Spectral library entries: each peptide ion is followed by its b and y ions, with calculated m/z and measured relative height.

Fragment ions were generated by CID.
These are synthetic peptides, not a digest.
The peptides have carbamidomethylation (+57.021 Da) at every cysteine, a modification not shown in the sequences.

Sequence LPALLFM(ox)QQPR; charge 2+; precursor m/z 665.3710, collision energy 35
<peaks>
211.144: 2 b2
272.172: 20 y2
282.181: 31 b3
338.166: 1 y5++
395.265: 38 b4
400.230: 15 y3
411.700: 4 y6++
468.242: 4 y7++
508.349: 35 b5
524.784: 10 y8++
528.289: 25 y4
560.303: 12 y9++
608.829: 83 y10++
655.418: 80 b6
675.324: 75 y5
802.453: 14 b7
822.393: 100 y6
930.512: 8 b8
935.477: 49 y7
1048.561: 19 y8
1058.570: 24 b9
1119.598: 25 y9
1155.623: 5 b10
1216.651: 2 y10
</peaks>

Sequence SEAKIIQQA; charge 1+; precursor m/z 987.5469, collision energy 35
<peaks>
288.119: 2 b3
346.172: 1 y3
416.214: 17 b4
459.256: 1 y4
529.298: 76 b5
572.340: 2 y5
642.382: 100 b6
700.435: 18 y6
770.441: 60 b7
771.472: 59 y7
898.499: 88 b8
900.515: 2 y8
</peaks>

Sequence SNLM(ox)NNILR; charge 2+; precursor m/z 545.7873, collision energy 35
<peaks>
175.119: 20 y1
202.082: 22 b2
258.169: 1 y4++
288.203: 45 y2
315.166: 14 b3
315.190: 14 y5++
388.708: 11 y6++
401.287: 17 y3
445.250: 100 y7++
462.202: 20 b4
502.271: 8 y8++
515.330: 16 y4
576.245: 4 b5
629.373: 57 y5
690.288: 5 b6
776.408: 65 y6
803.372: 16 b7
889.492: 35 y7
916.456: 13 b8
1003.535: 1 y8
</peaks>

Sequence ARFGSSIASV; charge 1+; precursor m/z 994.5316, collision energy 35
<peaks>
375.214: 6 b3
389.239: 2 y4
432.235: 9 b4
476.271: 3 y5
519.267: 11 b5
563.304: 7 y6
606.299: 21 b6
620.325: 3 y7
719.383: 20 b7
767.393: 12 y8
790.421: 45 b8
877.453: 100 b9
923.495: 11 y9
</peaks>